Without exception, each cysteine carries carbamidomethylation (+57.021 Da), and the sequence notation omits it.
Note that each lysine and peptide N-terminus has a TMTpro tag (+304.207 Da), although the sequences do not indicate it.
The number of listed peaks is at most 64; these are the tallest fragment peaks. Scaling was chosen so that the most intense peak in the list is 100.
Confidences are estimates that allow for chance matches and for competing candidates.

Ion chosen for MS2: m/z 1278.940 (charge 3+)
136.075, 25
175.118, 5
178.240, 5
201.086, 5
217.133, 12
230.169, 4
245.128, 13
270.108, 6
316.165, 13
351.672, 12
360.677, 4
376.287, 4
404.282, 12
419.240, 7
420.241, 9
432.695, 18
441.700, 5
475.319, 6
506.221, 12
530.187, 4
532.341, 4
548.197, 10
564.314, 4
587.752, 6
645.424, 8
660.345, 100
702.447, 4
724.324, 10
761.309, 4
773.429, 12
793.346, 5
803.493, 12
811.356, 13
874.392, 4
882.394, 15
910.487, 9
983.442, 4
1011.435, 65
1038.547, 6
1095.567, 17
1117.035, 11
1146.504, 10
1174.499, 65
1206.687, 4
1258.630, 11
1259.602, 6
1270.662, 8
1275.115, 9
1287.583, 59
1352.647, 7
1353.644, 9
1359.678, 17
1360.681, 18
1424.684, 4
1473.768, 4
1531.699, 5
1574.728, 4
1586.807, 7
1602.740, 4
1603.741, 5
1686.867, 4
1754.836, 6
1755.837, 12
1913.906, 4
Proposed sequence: DGSCSAEYIPFAPGDYDVNITYGGAHIPGSPFR (very strong, 99%)
Mods: only the fixed ones
Formula: C166[13C]7H249N41[15N]2O54S
Explained intensity: 71%
Bond coverage: 19 of 32
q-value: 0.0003
From protein: Filamin-B (FLNB, O75369)
Protein positions: 1380-1412
Precursor neutral mass: 3833.798 Da
Peak assignments:
136.075, 25 "imm. Y"
175.118, 5 "y1"
178.240, 5 "none"
201.086, 5 "int. AE"
217.133, 12 "none"
230.169, 4 "none"
245.128, 13 "y4-NH3 2+"
270.108, 6 "int. PGD"
316.165, 13 "int. PFA"
351.672, 12 "none"
360.677, 4 "none"
376.287, 4 "none"
404.282, 12 "none"
419.240, 7 "y3"
420.241, 9 "b1"
432.695, 18 "none"
441.700, 5 "none"
475.319, 6 "none"
506.221, 12 "none"
530.187, 4 "none"
532.341, 4 "none"
548.197, 10 "int. PGDYD"
564.314, 4 "none"
587.752, 6 "none"
645.424, 8 "none"
660.345, 100 "y6"
702.447, 4 "none"
724.324, 10 "b4"
761.309, 4 "none"
773.429, 12 "y7"
793.346, 5 "b5-H2O"
803.493, 12 "none"
811.356, 13 "b5"
874.392, 4 "none"
882.394, 15 "b6"
910.487, 9 "y8"
983.442, 4 "a7"
1011.435, 65 "b7"
1038.547, 6 "y10"
1095.567, 17 "y11"
1117.035, 11 "y21 2+"
1146.504, 10 "a8"
1174.499, 65 "b8"
1206.687, 4 "none"
1258.630, 11 "y12"
1259.602, 6 "none"
1270.662, 8 "none"
1275.115, 9 "none"
1287.583, 59 "b9"
1352.647, 7 "none"
1353.644, 9 "none"
1359.678, 17 "y13"
1360.681, 18 "y13 13C"
1424.684, 4 "none"
1473.768, 4 "none"
1531.699, 5 "b11"
1574.728, 4 "none"
1586.807, 7 "y15"
1602.740, 4 "b12"
1603.741, 5 "b12 13C"
1686.867, 4 "none"
1754.836, 6 "none"
1755.837, 12 "none"
1913.906, 4 "none"

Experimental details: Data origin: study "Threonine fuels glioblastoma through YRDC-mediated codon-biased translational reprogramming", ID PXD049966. The sample was taken from Homo sapiens. Experimental condition: strain: GSC456; material: glioblastoma stem cells; health: glioblastoma; fraction: 04. The proteins were cleaved with trypsin. For these measurements the instrument was Orbitrap Fusion Lumos and fragmentation was done by HCD.